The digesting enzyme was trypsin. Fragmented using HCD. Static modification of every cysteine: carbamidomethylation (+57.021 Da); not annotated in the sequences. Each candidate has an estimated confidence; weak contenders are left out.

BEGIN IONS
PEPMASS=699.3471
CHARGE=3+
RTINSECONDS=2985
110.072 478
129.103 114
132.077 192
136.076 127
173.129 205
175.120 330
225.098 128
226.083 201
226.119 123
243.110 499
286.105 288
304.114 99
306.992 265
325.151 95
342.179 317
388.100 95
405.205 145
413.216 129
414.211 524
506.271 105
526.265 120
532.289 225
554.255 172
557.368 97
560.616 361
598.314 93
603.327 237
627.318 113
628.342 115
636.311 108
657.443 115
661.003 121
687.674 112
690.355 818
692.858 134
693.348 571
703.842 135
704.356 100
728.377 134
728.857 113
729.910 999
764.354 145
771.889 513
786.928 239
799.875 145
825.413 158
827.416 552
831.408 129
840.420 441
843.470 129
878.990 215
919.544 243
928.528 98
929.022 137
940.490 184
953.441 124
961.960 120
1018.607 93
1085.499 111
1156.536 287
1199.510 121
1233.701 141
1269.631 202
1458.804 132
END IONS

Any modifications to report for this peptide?
Nope.

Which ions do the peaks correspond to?
mz,ion
175.120,y1+ +R
532.289,y5+
603.327,y6+ +A
690.355,y7+ +S
827.416,y8+ +H
414.211,y8++
940.490,y9+ +I
506.271,y10++ +A
636.311,y12++ +ME
692.858,y13++ +L
728.377,y14++ +A
771.889,y15++ +S
840.420,y16++ +H
598.314,y17+++ +L
661.003,y19+++ +TS
304.114,b3+ +DTS
554.255,b5+ +LH
825.413,b8+ +SAL
413.216,b8++
1085.499,b10+ +ME
1156.536,b11+ +A
1269.631,b12+ +I
703.842,b13++ +H
405.205,y8-H2O++
627.318,y12-H2O++
831.408,y16-H2O++
286.105,b3-H2O+
526.265,a5+
693.348,p-H2O+++
225.098,HS internal
110.072,imm(H)

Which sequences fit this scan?
DTSLHSALMEAIHSAGGKDR
How sure: 0.99